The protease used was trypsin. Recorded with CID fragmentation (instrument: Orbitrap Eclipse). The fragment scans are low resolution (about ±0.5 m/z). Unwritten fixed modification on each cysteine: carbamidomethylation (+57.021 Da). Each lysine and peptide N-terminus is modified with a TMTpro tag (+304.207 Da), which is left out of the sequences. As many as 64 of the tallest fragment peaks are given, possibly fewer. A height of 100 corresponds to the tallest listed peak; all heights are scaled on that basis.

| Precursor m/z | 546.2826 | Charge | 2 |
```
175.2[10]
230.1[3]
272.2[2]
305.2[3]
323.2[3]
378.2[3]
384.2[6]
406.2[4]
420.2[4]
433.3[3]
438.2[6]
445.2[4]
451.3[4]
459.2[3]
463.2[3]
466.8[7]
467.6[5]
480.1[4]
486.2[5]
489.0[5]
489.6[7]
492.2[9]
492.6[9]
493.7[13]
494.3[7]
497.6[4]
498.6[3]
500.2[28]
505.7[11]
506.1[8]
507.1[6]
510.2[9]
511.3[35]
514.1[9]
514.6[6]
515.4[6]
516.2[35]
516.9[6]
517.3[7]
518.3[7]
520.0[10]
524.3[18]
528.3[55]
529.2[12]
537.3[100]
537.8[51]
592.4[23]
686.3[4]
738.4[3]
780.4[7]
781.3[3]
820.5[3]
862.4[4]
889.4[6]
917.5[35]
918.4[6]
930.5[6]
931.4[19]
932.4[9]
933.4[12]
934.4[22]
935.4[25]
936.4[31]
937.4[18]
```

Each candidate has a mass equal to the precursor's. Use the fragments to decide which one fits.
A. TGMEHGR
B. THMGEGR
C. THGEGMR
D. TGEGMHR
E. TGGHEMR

D, which is TGEGMHR.

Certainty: 0.90
Identified fragments: y1 = 175.2; a1 = 378.2; b1 = 406.2; b2-18 = 445.2; b2 = 463.2; y4 = 500.2; prec-18^2 = 537.3; b3 = 592.4; y6 = 686.3; b5 = 780.4; b5 isotope = 781.3; b6 = 917.5; b6 isotope = 918.4